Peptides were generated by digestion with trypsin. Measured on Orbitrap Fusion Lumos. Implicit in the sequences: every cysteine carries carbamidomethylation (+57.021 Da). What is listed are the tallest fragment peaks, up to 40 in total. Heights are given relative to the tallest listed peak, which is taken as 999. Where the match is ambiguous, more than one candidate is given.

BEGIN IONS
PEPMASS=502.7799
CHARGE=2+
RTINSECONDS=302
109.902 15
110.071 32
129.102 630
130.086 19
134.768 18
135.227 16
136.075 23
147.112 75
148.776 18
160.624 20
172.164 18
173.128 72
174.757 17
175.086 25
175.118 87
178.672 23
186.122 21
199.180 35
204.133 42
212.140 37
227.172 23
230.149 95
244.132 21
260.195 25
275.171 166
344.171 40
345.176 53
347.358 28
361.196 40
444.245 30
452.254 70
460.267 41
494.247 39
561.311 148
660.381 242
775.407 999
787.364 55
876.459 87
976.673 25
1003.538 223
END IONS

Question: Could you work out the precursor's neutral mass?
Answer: The value is 1003.545 Da, the product of (m/z − 1.00728) and 2.

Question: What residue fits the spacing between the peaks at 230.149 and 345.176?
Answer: The separation is 115.027, consistent with aspartate (D) at residue mass 115.027.

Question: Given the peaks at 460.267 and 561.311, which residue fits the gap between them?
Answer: The difference is 101.044, which corresponds to threonine (T), residue mass 101.048.

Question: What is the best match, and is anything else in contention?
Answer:
1. TKDVTVWR (confidence 99%)

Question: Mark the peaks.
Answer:
ion	m/z
y1	175.118
b2-H2O	212.140
b2	230.149
y2-NH3	344.171
b3	345.176
y2	361.196
b4	444.245
y7²⁺	452.254
y3	460.267
y4	561.311
y5	660.381
y6	775.407

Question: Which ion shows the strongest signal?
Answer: The annotation at m/z 775.407 is y6, which stands for the last 6 residues (DVTVWR), charge 1+.

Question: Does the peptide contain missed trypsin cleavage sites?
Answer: 1 (after K2).